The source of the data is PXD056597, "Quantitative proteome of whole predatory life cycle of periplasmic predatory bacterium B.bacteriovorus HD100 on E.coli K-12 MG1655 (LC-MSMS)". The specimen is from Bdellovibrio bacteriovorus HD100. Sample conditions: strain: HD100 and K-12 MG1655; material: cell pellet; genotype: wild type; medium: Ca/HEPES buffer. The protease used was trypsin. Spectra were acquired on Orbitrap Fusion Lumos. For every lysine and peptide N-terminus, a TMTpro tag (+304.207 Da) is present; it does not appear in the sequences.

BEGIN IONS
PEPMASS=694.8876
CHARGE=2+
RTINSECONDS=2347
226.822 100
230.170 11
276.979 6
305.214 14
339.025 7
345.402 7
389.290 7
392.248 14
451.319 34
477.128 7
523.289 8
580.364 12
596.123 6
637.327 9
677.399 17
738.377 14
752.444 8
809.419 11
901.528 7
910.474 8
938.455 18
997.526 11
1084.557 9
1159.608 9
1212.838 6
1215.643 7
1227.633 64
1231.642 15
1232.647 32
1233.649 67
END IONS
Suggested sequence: SMNTAEK 99%
Chemical formula: C46[13C]14H103N11[15N]4O19S
Monoisotopic mass: 1387.7626 Da
Precursor mass error: -1.4 ppm
Share of listed intensity explained: 28%
Backbone bonds with an ion: 6 of 6
Species: Bdellovibrio bacteriovorus
Measured neutral mass: 1387.761 Da
Order not shown by the fragments: none
Peak identities:
| m/z | ion |
|---|---|
| 305.214 | cleaved tag |
| 392.248 | b1 |
| 451.319 | y1 |
| 523.289 | b2 |
| 580.364 | y2 |
| 637.327 | b3 |
| 738.377 | b4 |
| 752.444 | y4 |
| 809.419 | b5 |
| 938.455 | b6 |
| 997.526 | y6 |